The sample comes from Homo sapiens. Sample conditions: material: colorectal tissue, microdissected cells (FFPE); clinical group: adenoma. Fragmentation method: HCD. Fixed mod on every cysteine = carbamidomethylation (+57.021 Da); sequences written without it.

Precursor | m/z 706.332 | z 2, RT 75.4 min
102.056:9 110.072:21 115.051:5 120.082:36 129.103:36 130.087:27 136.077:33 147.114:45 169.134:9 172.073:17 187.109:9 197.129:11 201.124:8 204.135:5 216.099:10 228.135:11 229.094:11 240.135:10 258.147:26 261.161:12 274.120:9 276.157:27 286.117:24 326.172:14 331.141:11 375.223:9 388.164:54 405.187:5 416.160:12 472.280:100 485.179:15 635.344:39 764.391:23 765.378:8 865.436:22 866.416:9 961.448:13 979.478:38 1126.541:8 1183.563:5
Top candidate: GGNGFNTEYPVEK 0.99
Modified residues: none; Formula: C62H90N16O22; Intensity explained: 75%; Backbone bonds with an ion: 11 of 12; Measured neutral mass: 1410.649 Da
Annotated peaks: 102.056 Imm-E; 115.051 b2; 120.082 Imm-F; 129.103 y1-H2O; 130.087 y1-NH3; 136.077 Imm-Y; 147.114 y1; 169.134 internal PV-CO; 172.073 internal GN; 197.129 internal PV; 216.099 internal NT; 229.094 b3; 258.147 y2-H2O; 276.157 y2; 286.117 b4; 326.172 internal PVE; 375.223 y3; 416.160 b5-NH3; 472.280 y4; 635.344 y5; 764.391 y6; 865.436 y7; 979.478 y8; 1126.541 y9; 1183.563 y10